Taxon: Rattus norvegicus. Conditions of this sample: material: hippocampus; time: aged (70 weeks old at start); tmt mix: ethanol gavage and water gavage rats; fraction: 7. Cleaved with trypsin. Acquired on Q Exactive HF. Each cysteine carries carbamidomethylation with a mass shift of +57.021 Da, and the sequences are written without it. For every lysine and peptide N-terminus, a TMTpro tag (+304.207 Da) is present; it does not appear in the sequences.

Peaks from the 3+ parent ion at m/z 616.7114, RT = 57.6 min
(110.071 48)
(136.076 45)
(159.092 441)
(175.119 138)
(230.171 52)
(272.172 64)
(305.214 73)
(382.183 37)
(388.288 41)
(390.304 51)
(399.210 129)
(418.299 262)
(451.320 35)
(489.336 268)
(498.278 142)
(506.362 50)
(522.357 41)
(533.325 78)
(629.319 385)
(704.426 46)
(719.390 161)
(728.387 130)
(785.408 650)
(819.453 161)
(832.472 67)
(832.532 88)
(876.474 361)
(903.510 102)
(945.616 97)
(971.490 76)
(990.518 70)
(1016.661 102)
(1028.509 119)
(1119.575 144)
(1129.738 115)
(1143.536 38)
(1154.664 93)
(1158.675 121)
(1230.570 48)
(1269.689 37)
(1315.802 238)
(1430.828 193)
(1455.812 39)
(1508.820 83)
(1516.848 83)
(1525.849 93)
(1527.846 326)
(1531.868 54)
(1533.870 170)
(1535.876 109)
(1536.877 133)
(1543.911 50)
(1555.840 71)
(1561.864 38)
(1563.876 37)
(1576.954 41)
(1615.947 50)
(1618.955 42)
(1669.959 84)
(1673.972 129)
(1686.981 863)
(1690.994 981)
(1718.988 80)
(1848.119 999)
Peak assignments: [(175.119, "y1 +R"), (272.172, "y2 +P"), (832.532, "y4 +QK"), (945.616, "y5 +I"), (1016.661, "y6 +A"), (1129.738, "y7 +L"), (1315.802, "y9 +GE"), (1430.828, "y10 +D"), (418.299, "b1 +L"), (533.325, "b2 +D"), (719.390, "b4 +GE"), (832.472, "b5 +L"), (903.510, "b6 +A"), (1576.954, "b9 +IQK"), (390.304, "a1"), (1848.119, "precursor"), (305.214, "intact tag")]
Matches:
* LDGELAIQKPR, probability 0.99
Molecular formula: C70[13C]14H144N18[15N]4O23
Bond coverage: 8 of 10
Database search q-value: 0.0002
Order not fixed by the main ion series: G3-E4, Q8-K9